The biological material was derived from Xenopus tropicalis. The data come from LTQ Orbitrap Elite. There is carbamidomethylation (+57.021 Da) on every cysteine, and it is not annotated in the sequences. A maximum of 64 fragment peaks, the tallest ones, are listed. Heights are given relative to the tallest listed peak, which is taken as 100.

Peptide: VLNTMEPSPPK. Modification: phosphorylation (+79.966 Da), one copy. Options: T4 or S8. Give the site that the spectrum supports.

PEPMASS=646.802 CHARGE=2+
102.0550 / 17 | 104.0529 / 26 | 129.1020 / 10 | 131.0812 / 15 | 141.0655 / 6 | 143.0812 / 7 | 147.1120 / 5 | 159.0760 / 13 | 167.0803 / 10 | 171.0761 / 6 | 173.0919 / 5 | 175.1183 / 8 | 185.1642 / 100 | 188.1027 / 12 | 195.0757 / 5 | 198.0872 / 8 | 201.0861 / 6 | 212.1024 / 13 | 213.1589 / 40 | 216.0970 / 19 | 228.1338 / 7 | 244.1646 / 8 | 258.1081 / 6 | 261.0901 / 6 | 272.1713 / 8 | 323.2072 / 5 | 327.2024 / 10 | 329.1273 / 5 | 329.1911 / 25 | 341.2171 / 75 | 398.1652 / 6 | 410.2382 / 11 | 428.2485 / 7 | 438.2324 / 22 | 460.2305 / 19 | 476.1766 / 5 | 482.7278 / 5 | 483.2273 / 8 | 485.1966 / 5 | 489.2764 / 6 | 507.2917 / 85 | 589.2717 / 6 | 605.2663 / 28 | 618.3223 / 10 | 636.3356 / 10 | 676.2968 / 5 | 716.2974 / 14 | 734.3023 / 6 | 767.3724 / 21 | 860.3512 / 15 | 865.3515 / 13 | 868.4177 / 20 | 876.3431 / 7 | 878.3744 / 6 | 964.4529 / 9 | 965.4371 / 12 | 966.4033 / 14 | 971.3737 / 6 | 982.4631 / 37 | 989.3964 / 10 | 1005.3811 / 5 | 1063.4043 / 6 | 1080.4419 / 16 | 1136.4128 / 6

On the basis of y5 at 605.2663 and y6 at 734.3023, the site that fits is S8, not T4. The peptide is VLNTMEPS(ph)PPK, with the modification on S8.

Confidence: firm
Fragment assignments:
| m/z | ion |
|---|---|
| 147.1120 | y1 |
| 244.1646 | y2 |
| 341.2171 | y3 |
| 605.2663 | y5 |
| 734.3023 | y6 |
| 865.3515 | y7 |
| 966.4033 | y8 |
| 1080.4419 | y9 |
| 213.1589 | b2 |
| 327.2024 | b3 |
| 428.2485 | b4 |
| 129.1020 | y1-H2O |
| 323.2072 | y3-H2O |
| 507.2917 | y5-H3PO4 |
| 636.3356 | y6-H3PO4 |
| 716.2974 | y6-H2O |
| 868.4177 | y8-H3PO4 |
| 982.4631 | y9-H3PO4 |
| 1063.4043 | y9-NH3 |
| 410.2382 | b4-H2O |
| 767.3724 | b7-H2O |
| 185.1642 | a2 |
| 188.1027 | internal-NT-CO |
| 198.0872 | internal-NT-H2O |
| 216.0970 | internal-NT |
| 228.1338 | internal-LN |
| 261.0901 | internal-ME |
| 476.1766 | internal-NTME |
| 102.0550 | imm(E) |
| 104.0529 | imm(M) |